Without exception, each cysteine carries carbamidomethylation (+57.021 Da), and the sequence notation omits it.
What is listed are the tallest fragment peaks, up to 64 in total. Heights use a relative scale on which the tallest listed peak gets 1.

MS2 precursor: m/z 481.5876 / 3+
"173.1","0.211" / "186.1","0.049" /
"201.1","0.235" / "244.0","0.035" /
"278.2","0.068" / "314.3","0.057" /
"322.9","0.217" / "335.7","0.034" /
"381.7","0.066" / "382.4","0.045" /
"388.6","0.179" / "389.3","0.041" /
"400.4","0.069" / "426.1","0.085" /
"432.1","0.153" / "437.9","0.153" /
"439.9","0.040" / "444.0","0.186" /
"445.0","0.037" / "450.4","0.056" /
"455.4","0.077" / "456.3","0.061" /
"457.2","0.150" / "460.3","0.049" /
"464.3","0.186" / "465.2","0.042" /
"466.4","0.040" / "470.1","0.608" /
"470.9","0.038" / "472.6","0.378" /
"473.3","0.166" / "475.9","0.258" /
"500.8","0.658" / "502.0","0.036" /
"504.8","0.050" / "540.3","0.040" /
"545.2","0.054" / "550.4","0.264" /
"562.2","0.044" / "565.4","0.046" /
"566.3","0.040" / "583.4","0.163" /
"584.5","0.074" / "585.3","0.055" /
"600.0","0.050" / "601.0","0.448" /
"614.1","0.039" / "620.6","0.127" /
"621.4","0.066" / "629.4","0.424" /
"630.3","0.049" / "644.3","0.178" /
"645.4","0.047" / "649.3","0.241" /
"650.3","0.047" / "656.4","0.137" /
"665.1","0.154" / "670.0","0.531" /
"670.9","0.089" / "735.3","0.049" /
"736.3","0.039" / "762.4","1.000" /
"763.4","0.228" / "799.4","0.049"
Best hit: NAQKLDEPSALEK
P(correct): 0.99
Elemental formula: C61H103N17O23 | Mass error: -0.2 ppm | Share of listed intensity explained: 19% | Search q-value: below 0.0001 | Source protein: Ragulator complex protein LAMTOR1 (A0A8W8LCN1) | Precursor neutral mass: 1441.741 Da
Ions assigned: 186.1 = b2, 322.9 = y6 2+, 335.7 = b6 2+, 389.3 = y3, 400.4 = b7 2+, 460.3 = y4, 475.9 = parent-H2O 3+, 565.4 = y10 2+, 629.4 = y11 2+, 644.3 = y6, 645.4 = y6 iso1, 649.3 = b12 2+, 665.1 = y12 2+, 799.4 = b7

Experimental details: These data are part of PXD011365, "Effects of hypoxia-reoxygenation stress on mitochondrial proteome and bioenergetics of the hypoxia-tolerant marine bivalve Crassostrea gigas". The specimen is from Magallana gigas. The sample: material: gill mitochondria; extract: phosphoprotein-enriched mitochondrial proteins. Protease: trypsin. Fragment masses are of low resolution, good to about 0.5 m/z.